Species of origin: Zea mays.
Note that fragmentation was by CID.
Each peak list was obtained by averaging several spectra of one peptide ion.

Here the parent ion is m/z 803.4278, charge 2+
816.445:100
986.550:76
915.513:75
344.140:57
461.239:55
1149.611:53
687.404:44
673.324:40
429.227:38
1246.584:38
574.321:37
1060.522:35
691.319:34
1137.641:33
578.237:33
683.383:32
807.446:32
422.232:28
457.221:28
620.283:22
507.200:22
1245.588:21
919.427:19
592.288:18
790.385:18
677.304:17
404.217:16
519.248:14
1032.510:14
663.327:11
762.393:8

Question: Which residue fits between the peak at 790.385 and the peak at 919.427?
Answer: The separation is 129.042, consistent with glutamate (E) at residue mass 129.043.

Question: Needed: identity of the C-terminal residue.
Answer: Arginine, written R.

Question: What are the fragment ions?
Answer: 816.45 is y8, 986.55 is y10, 915.51 is y9, 344.14 is b3, 461.24 is y5, 1149.61 is y11, 687.40 is y7, 429.23 is a4, 574.32 is y6, 691.32 is b6, 457.22 is b4, 620.28 is b5, 507.20 is internal DDIY, 919.43 is b8, 592.29 is a5, 790.39 is b7, 404.22 is y4, 1032.51 is b9, 663.33 is a6, 762.39 is a7

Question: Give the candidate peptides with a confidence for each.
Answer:
1. IDDIYAVELIGGATR, probability 0.99

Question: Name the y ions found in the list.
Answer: y4, y5, y6, y7, y8, y9, y10 and y11.

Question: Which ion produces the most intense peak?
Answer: It is y8 at m/z 816.445: the last 8 residues (ELIGGATR), charge 1+.

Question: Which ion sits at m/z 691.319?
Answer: mz=691.319; ion=b6; description=the first 6 residues (IDDIYA), charge 1+